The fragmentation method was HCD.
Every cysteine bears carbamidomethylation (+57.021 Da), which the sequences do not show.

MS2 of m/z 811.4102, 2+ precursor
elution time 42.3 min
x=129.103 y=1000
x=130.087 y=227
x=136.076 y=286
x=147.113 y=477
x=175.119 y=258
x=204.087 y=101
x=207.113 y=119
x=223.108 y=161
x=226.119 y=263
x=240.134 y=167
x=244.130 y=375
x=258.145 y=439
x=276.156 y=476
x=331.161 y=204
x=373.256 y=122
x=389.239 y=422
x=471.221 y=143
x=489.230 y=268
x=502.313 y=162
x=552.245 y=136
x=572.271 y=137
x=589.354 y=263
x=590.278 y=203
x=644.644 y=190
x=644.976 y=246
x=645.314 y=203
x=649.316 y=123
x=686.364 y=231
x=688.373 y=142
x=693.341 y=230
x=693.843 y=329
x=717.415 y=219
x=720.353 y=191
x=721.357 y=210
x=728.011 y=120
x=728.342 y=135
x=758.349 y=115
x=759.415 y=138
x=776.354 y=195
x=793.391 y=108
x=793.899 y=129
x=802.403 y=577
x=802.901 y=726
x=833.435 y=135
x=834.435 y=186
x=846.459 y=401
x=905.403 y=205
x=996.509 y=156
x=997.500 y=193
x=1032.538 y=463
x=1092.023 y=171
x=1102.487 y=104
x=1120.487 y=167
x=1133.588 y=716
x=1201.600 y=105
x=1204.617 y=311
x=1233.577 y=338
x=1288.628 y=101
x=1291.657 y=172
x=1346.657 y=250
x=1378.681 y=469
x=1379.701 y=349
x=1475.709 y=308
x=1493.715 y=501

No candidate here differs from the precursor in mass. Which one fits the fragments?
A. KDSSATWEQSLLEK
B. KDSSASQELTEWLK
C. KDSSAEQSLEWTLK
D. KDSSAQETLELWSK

The answer is KDSSATWEQSLLEK, option A.

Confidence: firm, 99%
Peak identities:
mz,ion
129.10,y1-H2O+
130.09,y1-NH3+
147.11,y1+
226.12,b2-H2O+
244.13,b2+
258.15,y2-H2O+
276.16,y2+
331.16,b3+
389.24,y3+
471.22,b5-H2O+
489.23,b5+
572.27,b6-H2O+
589.35,y5+
590.28,b6+
717.42,y6+
758.35,b7-H2O+
776.35,b7+
802.40,parent-H2O++
802.90,parent-NH3++
846.46,y7+
905.40,b8+
1032.54,y8+
1102.49,b10-H2O+
1120.49,b10+
1133.59,y9+
1204.62,y10+
1233.58,b11+
1291.66,y11+
1346.66,b12+
1378.68,y12+
1475.71,b13+
1493.72,y13+